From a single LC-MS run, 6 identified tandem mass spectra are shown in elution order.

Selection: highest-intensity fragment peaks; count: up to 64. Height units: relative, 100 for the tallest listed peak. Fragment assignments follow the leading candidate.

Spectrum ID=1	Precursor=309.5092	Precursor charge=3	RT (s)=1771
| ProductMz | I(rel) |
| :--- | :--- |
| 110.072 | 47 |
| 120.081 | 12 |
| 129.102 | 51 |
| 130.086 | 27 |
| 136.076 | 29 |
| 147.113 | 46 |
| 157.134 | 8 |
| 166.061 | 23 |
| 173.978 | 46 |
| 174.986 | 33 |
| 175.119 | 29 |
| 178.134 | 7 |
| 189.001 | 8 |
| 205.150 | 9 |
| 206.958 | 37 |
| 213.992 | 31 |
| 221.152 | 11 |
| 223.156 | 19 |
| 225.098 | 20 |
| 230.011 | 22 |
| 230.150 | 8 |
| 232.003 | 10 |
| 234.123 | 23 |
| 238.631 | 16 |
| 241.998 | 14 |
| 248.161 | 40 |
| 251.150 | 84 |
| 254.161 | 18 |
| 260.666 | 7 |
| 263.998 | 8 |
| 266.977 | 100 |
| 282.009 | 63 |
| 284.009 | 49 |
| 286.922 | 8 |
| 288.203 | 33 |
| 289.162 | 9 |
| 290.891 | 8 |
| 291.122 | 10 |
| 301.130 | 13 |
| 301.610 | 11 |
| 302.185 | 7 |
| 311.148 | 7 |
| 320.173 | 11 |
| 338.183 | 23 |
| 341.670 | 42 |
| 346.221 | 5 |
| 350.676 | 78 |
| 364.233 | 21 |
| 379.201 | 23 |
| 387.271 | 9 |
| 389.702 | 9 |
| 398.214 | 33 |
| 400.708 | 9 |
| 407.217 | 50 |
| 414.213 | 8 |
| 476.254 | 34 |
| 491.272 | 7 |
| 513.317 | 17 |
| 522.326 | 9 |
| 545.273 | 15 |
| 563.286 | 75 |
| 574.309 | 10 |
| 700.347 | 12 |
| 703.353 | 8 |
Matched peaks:
147.113  y1 +K
248.161  y2 +T
379.201  y3 +M
476.254  y4 +P
238.631  y4 2+
563.286  y5 +S
700.347  y6 +H
350.676  y6 2+
407.217  y7 2+ +L
364.233  b3 +LLH
129.102  y1-H2O
130.086  y1-NH3
230.150  y2-H2O
545.273  y5-H2O
341.670  y6-H2O 2+
398.214  y7-H2O 2+
346.221  b3-H2O
320.173  internal-LHS-H2O
338.183  internal-LHS
110.072  immonium H
Top hit: LLHSPMTK, probability 99%
Elemental formula: C41H71N11O11S | Calculated monoisotopic mass: 925.5055 Da | Backbone bonds with an ion: 7 of 7 | Species: Homo sapiens | Stretches of unproven order: none

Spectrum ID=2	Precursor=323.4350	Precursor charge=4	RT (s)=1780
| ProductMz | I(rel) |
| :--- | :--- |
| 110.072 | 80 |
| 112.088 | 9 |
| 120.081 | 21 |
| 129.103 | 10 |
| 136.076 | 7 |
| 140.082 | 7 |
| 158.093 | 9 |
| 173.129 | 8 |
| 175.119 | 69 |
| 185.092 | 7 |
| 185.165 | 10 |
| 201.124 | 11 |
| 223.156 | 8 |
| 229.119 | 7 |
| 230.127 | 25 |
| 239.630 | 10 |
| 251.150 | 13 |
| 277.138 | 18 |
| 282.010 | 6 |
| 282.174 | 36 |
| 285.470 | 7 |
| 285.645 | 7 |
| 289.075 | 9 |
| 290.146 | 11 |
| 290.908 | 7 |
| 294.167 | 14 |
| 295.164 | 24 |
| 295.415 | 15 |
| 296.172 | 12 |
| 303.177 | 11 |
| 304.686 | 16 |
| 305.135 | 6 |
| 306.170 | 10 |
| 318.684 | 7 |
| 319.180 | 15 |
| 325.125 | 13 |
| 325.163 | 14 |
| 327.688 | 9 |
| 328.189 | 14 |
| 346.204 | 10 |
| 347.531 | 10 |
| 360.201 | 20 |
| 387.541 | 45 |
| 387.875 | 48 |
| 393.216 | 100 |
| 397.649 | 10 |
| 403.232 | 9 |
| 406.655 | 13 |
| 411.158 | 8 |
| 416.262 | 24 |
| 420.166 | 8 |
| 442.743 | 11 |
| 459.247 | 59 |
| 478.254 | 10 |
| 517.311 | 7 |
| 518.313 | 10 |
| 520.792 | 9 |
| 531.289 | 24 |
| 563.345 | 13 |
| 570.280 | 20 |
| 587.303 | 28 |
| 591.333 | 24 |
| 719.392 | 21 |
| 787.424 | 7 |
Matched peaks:
175.119  y1 +R
459.247  y3 +HF
230.127  y3 2+
587.303  y4 +Q
787.424  y6 +SL
442.743  y7 2+ +P
520.792  y8 2+ +R
347.531  y8 3+
393.216  y9 3+ +H
295.164  y9 4+
251.150  b2 +LH
591.333  b5 +RPS
296.172  b5 2+
158.093  y1-NH3
570.280  y4-NH3
285.645  y4-NH3 2+
223.156  a2
563.345  a5
319.180  precursor-NH3 4+
173.129  internal-SL-CO
185.092  internal-PS
201.124  internal-SL
294.167  internal-HR
478.254  internal-HRPS
110.072  immonium H
112.088  immonium R-NH3
120.081  immonium F
295.415  y9 4+ 13C
Top hit: LHRPSLQHFR, probability 99%
Elemental formula: C58H91N21O13 | Calculated monoisotopic mass: 1289.7105 Da | Backbone bonds with an ion: 8 of 9 | Species: Homo sapiens | Stretches of unproven order: H8-F9

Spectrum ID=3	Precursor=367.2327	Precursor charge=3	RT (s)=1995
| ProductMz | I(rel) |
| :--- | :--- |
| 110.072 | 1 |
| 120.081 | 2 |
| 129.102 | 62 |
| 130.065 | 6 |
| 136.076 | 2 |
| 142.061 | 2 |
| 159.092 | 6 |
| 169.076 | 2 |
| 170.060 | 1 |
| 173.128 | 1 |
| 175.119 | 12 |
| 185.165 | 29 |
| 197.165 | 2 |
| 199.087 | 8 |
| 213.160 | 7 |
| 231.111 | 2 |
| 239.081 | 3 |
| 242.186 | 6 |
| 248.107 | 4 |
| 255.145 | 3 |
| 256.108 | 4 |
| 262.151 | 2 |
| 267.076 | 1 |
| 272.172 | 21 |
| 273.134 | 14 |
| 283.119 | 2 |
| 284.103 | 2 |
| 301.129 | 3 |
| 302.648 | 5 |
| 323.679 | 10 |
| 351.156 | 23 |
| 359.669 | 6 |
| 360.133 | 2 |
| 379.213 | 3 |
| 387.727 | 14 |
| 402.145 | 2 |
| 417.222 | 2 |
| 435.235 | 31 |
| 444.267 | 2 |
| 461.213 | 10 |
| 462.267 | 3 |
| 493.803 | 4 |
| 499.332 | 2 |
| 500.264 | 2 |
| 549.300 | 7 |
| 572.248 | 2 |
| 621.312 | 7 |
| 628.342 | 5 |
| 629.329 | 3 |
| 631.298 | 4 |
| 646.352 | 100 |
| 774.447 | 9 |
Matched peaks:
175.119  y1 +R
262.151  y2 +S
462.267  y4 +SL
549.300  y5 +S
646.352  y6 +P
323.679  y6 2+
774.447  y7 +K
387.727  y7 2+
444.267  y8 2+ +I
493.803  y9 2+ +V
213.160  b2 +IV
628.342  y6-H2O
629.329  y6-NH3
379.213  y7-NH3 2+
185.165  a2
242.186  internal-IK
Top hit: IVIKPSSLSR, probability 99%
Elemental formula: C49H90N14O14 | Calculated monoisotopic mass: 1098.6761 Da | Backbone bonds with an ion: 8 of 9 | Species: Homo sapiens | Stretches of unproven order: S7-L8

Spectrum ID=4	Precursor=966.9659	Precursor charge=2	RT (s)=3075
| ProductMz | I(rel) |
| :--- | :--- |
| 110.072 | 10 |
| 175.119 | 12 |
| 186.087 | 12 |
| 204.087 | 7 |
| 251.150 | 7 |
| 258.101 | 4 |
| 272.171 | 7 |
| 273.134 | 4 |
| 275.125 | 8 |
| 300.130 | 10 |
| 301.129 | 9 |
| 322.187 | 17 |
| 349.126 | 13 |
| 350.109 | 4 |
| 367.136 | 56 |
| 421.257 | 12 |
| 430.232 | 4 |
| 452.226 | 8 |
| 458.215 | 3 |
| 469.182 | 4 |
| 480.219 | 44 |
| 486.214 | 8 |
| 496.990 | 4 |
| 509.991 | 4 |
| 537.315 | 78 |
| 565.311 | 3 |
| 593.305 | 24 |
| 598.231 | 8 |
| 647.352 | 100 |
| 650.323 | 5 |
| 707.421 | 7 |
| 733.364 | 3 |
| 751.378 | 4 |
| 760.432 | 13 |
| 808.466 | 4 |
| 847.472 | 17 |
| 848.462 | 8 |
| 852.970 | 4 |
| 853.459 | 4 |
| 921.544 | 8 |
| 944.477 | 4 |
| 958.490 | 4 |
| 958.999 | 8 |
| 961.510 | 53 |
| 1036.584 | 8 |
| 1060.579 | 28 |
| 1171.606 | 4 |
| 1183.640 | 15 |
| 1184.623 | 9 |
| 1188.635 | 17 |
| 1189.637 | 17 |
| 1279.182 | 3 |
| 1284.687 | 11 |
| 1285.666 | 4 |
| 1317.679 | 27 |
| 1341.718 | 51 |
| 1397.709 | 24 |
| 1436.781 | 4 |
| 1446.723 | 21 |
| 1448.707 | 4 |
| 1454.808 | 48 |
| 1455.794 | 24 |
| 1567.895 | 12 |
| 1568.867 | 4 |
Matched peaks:
175.119  y1 +R
322.187  y2 +F
421.257  y3 +V
647.352  y5 +PE
760.432  y6 +L
847.472  y7 +S
961.510  y8 +N
1060.579  y9 +V
1188.635  y10 +Q
1317.679  y11 +E
1446.723  y12 +E
186.087  b2 +GQ
300.130  b3 +N
486.214  b4 +W
944.477  y8-NH3
1171.606  y10-NH3
469.182  b4-NH3
598.231  b5-NH3
458.215  a4
1189.637  y10 13C
Top hit: GQNWEEQVNSLPEVFR at M+1, probability 90%
Elemental formula: C85H126N24O28 | Calculated monoisotopic mass: 1930.9173 Da | Backbone bonds with an ion: 13 of 15 | Species: Homo sapiens | Stretches of unproven order: G1-Q2, P12-E13

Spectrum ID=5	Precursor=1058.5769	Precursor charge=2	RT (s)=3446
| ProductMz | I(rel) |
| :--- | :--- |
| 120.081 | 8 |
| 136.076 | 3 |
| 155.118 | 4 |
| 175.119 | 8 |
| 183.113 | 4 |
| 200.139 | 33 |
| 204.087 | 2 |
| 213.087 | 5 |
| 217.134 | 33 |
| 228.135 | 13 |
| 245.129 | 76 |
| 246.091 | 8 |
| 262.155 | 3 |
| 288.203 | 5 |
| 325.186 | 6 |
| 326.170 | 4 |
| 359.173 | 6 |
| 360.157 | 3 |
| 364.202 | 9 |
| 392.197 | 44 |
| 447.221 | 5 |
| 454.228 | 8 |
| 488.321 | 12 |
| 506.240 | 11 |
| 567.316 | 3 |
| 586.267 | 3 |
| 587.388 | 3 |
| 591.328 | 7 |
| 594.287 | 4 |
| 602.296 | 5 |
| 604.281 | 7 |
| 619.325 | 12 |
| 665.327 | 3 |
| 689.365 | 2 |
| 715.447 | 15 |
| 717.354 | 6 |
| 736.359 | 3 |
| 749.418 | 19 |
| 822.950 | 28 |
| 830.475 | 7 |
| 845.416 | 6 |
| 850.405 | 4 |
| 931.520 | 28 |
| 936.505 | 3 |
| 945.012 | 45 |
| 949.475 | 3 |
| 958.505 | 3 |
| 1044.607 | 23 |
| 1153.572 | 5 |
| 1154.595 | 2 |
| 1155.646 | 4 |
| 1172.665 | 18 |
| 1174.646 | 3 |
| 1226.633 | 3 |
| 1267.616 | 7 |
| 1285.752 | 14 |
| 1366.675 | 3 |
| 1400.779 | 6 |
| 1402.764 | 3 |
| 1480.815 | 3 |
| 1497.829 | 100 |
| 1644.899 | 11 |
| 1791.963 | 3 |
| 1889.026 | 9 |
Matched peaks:
175.119  y1 +R
288.203  y2 +L
488.321  y4 +SL
587.388  y5 +V
715.447  y6 +Q
830.475  y7 +D
931.520  y8 +T
1044.607  y9 +I
1172.665  y10 +Q
1285.752  y11 +L
1400.779  y12 +D
1497.829  y13 +P
749.418  y13 2+
1644.899  y14 +F
822.950  y14 2+
1791.963  y15 +F
1889.026  y16 +P
945.012  y16 2+
228.135  b2 +NI
325.186  b3 +P
619.325  b5 +FF
1155.646  y10-NH3
1480.815  y13-NH3
936.505  y16-NH3 2+
602.296  b5-NH3
200.139  a2
591.328  a5
213.087  internal-PD
217.134  internal-PF-CO
245.129  internal-PF
326.170  internal-PDL
360.157  internal-FPD
392.197  internal-PFF
454.228  internal-PDLQ
567.316  internal-PDLQI
604.281  internal-PFFPD
120.081  immonium F
Top hit: NIPFFPDLQITDQVSLLR, probability 99%
Elemental formula: C98H154N24O28 | Calculated monoisotopic mass: 2115.1364 Da | Backbone bonds with an ion: 15 of 17 | Species: Homo sapiens | Stretches of unproven order: N1-I2, S15-L16

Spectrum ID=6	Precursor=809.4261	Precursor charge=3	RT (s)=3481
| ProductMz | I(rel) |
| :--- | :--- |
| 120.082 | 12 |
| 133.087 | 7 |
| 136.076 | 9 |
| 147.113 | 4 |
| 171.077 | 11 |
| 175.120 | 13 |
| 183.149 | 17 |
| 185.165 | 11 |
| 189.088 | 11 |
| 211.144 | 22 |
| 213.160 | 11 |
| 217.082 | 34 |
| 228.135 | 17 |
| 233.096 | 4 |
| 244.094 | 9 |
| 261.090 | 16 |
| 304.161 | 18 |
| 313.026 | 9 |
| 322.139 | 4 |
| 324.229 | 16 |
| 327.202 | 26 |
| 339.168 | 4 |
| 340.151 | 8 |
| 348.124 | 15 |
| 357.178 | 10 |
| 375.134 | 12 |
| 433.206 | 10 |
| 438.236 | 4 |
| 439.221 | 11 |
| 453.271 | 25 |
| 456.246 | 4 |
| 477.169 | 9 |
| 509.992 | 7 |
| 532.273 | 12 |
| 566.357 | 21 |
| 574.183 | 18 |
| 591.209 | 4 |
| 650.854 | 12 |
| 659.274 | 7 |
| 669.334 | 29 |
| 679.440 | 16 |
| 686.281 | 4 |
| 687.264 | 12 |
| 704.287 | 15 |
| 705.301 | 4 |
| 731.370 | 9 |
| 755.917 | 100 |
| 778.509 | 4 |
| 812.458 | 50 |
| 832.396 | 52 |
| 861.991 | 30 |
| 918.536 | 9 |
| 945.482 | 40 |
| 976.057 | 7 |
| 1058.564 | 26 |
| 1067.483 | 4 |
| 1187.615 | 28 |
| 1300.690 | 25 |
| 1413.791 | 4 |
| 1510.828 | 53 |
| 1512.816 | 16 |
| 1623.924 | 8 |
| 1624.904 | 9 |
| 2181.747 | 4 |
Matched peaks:
175.120  y1 +R
304.161  y2 +E
433.206  y3 +E
532.273  y4 +V
669.334  y5 +H
832.396  y6 +Y
945.482  y7 +L
1058.564  y8 +I
1187.615  y9 +E
1300.690  y10 +L
650.854  y10 2+
1413.791  y11 +I
1510.828  y12 +P
755.917  y12 2+
1623.924  y13 +L
812.458  y13 2+
861.991  y14 2+ +V
918.536  y15 2+ +L
217.082  b2 +TD
348.124  b3 +M
477.169  b4 +E
591.209  b5 +N
704.287  b6 +L
574.183  b5-NH3
686.281  b6-H2O
687.264  b6-NH3
189.088  a2
183.149  internal-LP-CO
185.165  internal-LV-CO
211.144  internal-LP
213.160  internal-LV
228.135  internal-NL
233.096  internal-ME-CO
244.094  internal-EN
261.090  internal-ME
324.229  internal-LPI
327.202  internal-NLV
339.168  internal-ENL-H2O
357.178  internal-ENL
375.134  internal-MEN
453.271  internal-PILE
456.246  internal-ENLV
566.357  internal-PILEI
679.440  internal-PILEIL
136.076  immonium Y
Top hit: TDMENLVLPILEILYHVEER, probability 99%
Elemental formula: C109H176N26O34S | Calculated monoisotopic mass: 2425.2563 Da | Backbone bonds with an ion: 18 of 19 | Species: Homo sapiens | Stretches of unproven order: T1-D2

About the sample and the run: Source species: Homo sapiens. The protease used was trypsin. Acquired with HCD fragmentation.